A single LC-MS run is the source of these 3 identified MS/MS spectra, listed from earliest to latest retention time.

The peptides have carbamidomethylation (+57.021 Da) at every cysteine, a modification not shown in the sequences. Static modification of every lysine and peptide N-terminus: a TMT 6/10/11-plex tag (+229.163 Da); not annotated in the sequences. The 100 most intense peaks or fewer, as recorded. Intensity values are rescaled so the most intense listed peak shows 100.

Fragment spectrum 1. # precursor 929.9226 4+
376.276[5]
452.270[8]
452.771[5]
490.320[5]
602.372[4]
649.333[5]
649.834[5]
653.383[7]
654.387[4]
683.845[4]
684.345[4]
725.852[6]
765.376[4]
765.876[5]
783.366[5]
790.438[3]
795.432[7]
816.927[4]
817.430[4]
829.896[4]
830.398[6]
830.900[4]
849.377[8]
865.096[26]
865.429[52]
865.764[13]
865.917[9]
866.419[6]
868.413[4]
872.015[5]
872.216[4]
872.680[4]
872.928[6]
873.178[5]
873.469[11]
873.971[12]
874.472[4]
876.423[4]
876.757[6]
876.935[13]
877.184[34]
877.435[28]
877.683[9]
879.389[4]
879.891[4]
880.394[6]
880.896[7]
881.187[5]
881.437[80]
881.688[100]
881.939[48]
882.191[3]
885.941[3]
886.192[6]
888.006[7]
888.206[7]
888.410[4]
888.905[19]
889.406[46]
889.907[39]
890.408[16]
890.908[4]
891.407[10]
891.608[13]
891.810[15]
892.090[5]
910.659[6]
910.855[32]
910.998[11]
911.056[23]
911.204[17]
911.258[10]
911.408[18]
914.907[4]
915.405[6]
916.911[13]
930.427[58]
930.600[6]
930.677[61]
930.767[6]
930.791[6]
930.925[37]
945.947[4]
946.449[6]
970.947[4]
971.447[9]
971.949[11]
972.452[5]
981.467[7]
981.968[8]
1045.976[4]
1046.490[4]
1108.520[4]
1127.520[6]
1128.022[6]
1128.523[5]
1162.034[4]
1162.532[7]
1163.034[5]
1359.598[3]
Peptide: KSNDS[Phospho]NIS[Phospho]YEALPDDTSNDNQHYNK - fairly high; KS[Phospho]NDSNIS[Phospho]YEALPDDTSNDNQHYNK - very low
Calculated mass: 3715.6649 Da | Error: -1.0 ppm | Bond coverage: 7 of 24 | Stretches of unproven order: K1-D4, S5-I7, S8-L12, P13-Q21
Identified fragments for the first candidate:
376.276,y1
452.270,b4(2+)
452.771,b4(2+)+i
490.320,y2
649.333,b7(2+)
649.834,b7(2+)+i
653.383,y3
654.387,y3+i
683.845,b8-H3PO4(2+)
684.345,b8-H3PO4(2+)+i
765.376,b9-H3PO4(2+)
765.876,b9-H3PO4(2+)+i
790.438,y4
829.896,b10-H3PO4(2+)
830.398,b10-H3PO4(2+)+i
830.900,b10-H3PO4(2+)+2i
880.394,y13-NH3(2+)
880.896,y13-NH3(2+)+i
888.905,y13(2+)
970.947,b12(2+)

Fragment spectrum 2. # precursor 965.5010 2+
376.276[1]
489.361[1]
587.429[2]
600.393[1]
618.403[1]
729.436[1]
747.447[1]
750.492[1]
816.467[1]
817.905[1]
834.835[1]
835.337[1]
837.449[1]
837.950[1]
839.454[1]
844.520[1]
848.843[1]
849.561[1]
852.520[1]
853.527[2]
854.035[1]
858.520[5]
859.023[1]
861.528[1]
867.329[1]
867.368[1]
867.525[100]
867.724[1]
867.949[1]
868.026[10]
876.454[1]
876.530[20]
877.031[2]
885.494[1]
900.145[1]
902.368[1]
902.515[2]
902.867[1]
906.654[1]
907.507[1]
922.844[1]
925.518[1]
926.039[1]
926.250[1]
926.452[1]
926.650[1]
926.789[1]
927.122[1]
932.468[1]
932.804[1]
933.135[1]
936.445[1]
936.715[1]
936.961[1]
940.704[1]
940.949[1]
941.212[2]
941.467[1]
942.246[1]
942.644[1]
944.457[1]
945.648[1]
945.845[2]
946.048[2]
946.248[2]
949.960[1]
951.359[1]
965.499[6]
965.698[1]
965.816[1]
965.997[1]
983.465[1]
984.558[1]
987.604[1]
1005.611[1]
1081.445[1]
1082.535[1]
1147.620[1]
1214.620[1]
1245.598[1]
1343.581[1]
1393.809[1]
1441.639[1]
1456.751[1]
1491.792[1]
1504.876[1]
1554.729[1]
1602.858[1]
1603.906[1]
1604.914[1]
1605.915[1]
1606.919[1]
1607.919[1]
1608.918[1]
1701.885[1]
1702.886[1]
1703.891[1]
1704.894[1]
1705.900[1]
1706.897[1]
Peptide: KYVS[Phospho]S[Phospho]EELK - fairly high
Calculated mass: 1928.9870 Da | Error: +0.2 ppm | Bond coverage: 7 of 8 | Stretches of unproven order: none
Identified fragments:
376.276,y1
489.361,y2
587.429,b1
600.393,y3-H2O
618.403,y3
729.436,y4-H2O
747.447,y4
750.492,b2
816.467,y5-H3PO4
849.561,b3
965.499,p(2+)
965.997,p(2+)+i
983.465,y6-H3PO4
1081.445,y6
1082.535,y7-H3PO4
1214.620,b6-H3PO4
1245.598,y8-H3PO4
1343.581,y8
1441.639,b7
1456.751,b8-H3PO4
1554.729,b8

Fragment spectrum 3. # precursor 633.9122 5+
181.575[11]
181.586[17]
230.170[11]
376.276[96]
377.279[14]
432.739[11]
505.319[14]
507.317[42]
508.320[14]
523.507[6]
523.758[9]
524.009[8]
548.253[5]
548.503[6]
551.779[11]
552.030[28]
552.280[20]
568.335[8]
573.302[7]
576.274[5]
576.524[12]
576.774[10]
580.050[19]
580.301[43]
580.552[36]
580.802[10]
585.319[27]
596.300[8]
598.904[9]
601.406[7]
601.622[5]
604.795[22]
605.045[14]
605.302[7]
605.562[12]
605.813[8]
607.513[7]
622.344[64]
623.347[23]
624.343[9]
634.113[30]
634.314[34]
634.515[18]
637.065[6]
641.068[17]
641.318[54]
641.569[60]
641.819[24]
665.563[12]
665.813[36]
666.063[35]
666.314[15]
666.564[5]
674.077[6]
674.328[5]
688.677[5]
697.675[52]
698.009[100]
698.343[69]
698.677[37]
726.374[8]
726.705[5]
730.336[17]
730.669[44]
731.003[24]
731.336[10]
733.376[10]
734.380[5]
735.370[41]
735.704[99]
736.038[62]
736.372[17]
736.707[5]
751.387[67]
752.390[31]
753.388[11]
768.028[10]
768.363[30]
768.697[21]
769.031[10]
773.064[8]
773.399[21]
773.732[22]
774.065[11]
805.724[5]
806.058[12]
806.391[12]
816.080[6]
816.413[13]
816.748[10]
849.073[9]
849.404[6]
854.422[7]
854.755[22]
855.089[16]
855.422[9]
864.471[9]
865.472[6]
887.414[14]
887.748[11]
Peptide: HNDKLS[Phospho]CEEDREHILEDMK - high
Calculated mass: 3164.5240 Da | Error: +0.2 ppm | Bond coverage: 7 of 18 | Stretches of unproven order: H1-D3, K4-H13
Identified fragments:
230.170,tag ion
376.276,y1
377.279,y1+i
432.739,y5(2+)
507.317,y2
508.320,y2+i
568.335,b6-H3PO4(2+)
596.300,b3
622.344,y3
623.347,y3+i
730.336,b13(3+)
730.669,b13(3+)+i
731.003,b13(3+)+2i
731.336,b13(3+)+3i
733.376,y4-H2O
734.380,y4-H2O+i
751.387,y4
752.390,y4+i
753.388,y4+2i
768.028,b14(3+)
805.724,b15(3+)
806.058,b15(3+)+i
806.391,b15(3+)+2i
864.471,y5
865.472,y5+i

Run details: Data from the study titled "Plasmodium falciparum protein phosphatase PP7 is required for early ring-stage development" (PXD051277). Sample origin: Plasmodium falciparum 3D7. Digestion enzyme: trypsin. The measurements used Orbitrap Eclipse as the mass spectrometer and CID for fragmentation.